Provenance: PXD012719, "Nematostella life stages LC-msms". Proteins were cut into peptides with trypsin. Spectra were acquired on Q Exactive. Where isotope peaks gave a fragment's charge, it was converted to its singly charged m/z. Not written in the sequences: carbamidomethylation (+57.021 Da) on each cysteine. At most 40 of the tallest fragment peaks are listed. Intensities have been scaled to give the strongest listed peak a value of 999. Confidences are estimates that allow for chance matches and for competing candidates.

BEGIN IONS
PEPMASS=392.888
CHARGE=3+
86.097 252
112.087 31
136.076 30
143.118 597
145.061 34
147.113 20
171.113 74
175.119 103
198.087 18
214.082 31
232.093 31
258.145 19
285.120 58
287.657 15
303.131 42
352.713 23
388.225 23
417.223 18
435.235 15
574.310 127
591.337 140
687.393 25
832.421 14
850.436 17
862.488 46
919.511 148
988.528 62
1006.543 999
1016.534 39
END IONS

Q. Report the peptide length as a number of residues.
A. 11 residues long.

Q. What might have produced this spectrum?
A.
  GISGSALPYRR - 0.99

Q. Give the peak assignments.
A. y9 1006.543, a2 143.118, imm(L/I) 86.097, y8 919.511, y4 591.337, y4-NH3 574.310, y1 175.119, b2 171.113, y9-H2O 988.528, y7 862.488, internal SGSA 303.131, internal SG 145.061, internal SGS-H2O 214.082, internal SGS 232.093, imm(R-NH3) 112.087, imm(Y) 136.076, y5-NH3 687.393, y5^2 352.713, b3 258.145, internal PYR 417.223, y4-NH3^2 287.657

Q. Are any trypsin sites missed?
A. 1, after R10.

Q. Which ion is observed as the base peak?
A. The peak at m/z 1006.543 belongs to y9, i.e. the last 9 residues (SGSALPYRR), charge 1+.

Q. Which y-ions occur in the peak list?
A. y1, y4, y5, y7, y8 and y9.

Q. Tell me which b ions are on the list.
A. b2 and b3.